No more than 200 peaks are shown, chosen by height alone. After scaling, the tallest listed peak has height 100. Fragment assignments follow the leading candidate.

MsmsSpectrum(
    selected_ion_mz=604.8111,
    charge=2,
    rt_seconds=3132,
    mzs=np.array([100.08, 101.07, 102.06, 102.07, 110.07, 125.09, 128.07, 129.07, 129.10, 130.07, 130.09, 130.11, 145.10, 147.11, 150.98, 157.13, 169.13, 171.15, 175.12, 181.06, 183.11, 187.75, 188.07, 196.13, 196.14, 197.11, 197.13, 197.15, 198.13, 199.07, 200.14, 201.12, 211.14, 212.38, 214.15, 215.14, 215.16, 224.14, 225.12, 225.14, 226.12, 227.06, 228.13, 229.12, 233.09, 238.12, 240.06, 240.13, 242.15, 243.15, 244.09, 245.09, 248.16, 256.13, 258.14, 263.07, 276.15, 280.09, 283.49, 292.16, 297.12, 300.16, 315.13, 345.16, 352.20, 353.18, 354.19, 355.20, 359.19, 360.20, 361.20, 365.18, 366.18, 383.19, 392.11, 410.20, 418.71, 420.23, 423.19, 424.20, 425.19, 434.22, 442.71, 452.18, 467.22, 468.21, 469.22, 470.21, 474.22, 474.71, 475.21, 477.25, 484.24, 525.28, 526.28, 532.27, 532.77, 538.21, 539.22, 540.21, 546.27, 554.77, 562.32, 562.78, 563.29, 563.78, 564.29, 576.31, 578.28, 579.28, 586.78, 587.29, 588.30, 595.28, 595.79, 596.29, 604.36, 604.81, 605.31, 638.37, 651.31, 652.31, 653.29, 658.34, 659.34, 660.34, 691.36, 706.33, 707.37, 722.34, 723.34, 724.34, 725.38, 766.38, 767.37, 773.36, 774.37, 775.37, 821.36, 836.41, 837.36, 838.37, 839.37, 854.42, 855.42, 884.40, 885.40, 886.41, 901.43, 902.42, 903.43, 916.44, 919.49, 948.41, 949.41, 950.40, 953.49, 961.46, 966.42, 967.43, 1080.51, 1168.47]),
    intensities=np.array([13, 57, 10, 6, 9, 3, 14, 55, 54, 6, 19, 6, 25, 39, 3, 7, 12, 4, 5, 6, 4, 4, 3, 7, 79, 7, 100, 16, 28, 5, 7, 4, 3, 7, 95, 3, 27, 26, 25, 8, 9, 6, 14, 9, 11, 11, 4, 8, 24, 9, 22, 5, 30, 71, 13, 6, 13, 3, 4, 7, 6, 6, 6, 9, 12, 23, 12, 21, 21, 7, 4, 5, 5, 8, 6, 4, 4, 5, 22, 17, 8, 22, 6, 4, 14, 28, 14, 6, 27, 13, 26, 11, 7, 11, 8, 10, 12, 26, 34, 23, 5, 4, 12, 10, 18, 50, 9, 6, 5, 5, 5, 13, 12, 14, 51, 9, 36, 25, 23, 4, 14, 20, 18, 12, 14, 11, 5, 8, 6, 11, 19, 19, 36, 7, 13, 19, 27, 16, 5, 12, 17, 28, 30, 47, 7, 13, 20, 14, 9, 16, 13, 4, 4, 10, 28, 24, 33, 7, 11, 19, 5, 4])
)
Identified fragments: 100.08: a1 | 101.07: imm Q | 102.06: imm E | 102.07: imm Q isotope | 128.07: b1 | 129.10: y1-H2O | 130.09: y1-NH3 | 130.11: y1-H2O isotope | 147.11: y1 | 228.13: a2 | 238.12: b2-H2O | 248.16: y2 | 256.13: b2 | 355.20: b3 | 359.19: y3-H2O | 418.71: y7-H2O++ | 434.22: y4 | 477.25: y8++ | 484.24: b4 | 532.27: y9-H2O++ | 532.77: y9-NH3++ | 562.32: y5 | 604.81: prec++ | 605.31: prec++ isotope | 707.37: y6-H2O | 725.38: y6 | 836.41: y7-H2O | 854.42: y7 | 953.49: y8 | 961.46: b8
Putative IDs:
1. [Formyl]-VQVEYKGETK: probable
PTMs: formylation on the N-terminus; Elemental formula: C53H85N13O19; Theoretical neutral mass: 1207.6085 Da; Error: -0.7 ppm; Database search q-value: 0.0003; Source protein: Heat shock cognate 71 kDa protein (Hspa8, P63017); Position in protein: 103-112; Residues whose order the peaks leave open: G7-E8

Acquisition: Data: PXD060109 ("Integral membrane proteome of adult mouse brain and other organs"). The sample was taken from Mus musculus. Experimental condition: genotype: wild type; material: heart; extract: integral membrane fraction (carbonate-extracted); time: adult. The protein sample was treated with trypsin for digestion.